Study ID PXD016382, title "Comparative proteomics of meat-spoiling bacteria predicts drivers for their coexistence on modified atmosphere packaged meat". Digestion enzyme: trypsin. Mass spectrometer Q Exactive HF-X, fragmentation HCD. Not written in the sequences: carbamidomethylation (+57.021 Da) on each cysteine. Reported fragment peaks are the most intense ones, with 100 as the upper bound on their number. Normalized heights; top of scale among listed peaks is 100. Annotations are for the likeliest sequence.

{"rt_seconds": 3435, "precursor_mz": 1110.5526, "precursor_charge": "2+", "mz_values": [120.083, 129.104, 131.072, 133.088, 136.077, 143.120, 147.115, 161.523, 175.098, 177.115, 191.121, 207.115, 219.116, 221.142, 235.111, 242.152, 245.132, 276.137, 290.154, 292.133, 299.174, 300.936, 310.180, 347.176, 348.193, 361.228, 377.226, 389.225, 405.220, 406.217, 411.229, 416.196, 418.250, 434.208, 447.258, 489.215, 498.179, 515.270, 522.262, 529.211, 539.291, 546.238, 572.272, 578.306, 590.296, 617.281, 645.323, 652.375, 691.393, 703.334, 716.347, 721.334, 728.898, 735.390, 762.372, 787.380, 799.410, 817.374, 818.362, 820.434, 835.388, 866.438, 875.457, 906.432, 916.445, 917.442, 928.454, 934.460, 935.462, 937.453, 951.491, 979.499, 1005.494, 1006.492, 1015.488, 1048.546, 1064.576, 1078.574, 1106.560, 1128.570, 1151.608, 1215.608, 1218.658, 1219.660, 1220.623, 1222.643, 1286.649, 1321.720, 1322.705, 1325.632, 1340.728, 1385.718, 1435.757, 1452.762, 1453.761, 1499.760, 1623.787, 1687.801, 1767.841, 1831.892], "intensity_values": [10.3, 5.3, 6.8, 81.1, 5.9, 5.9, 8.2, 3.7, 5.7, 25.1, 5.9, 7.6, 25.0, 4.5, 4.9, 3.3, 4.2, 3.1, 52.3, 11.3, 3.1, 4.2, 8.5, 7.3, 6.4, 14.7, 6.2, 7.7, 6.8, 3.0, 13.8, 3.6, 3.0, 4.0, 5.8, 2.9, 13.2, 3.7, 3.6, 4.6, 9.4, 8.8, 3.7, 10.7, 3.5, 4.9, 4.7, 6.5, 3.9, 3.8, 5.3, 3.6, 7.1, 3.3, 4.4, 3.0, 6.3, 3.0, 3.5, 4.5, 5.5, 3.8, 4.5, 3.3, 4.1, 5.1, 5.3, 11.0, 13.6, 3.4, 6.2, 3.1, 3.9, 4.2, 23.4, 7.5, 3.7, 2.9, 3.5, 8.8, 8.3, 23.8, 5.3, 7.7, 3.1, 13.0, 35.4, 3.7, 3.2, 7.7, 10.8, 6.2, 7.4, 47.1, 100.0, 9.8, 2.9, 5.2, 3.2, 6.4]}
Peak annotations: 120.083 -> imm(F); 129.104 -> y1-H2O; 136.077 -> imm(Y); 147.115 -> y1; 191.121 -> a2; 219.116 -> b2; 242.152 -> int AAV; 290.154 -> b3; 299.174 -> int AAVG; 310.180 -> y2; 361.228 -> a4; 389.225 -> b4; 411.229 -> y3; 515.270 -> b6-H2O; 522.262 -> y4-NH3; 539.291 -> y4; 590.296 -> b7; 652.375 -> y5; 703.334 -> b8-H2O; 799.410 -> y6; 817.374 -> b9-H2O; 818.362 -> b9-NH3; 835.388 -> b9; 916.445 -> y17 2+; 928.454 -> y7; 934.460 -> b10; 951.491 -> y8-CH4SO; 1005.494 -> b11; 1006.492 -> b11 iso1; 1015.488 -> y8; 1064.576 -> y9-CH4SO; 1128.570 -> y9; 1151.608 -> y10-CH4SO; 1215.608 -> y10; 1222.643 -> y11-CH4SO; 1286.649 -> y11; 1321.720 -> y12-CH4SO; 1385.718 -> y12; 1435.757 -> y13-CH4SO; 1499.760 -> y13; 1831.892 -> y17
Call: FAAVGSGMNVASLSEM[Oxidation]LQTYK (0.99)
Modified residues: oxidation on M16
Molecular formula: C96H154N24O32S2
Calculated monoisotopic mass: 2219.0602 Da
Error: +13.7 ppm
Explained intensity: 42%
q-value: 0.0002
Protein: TerD family protein (RAK27_13145, A0AAW9JVI9)
Position in protein: 180-200
Species: Carnobacterium maltaromaticum
Observed mass: 2219.091 Da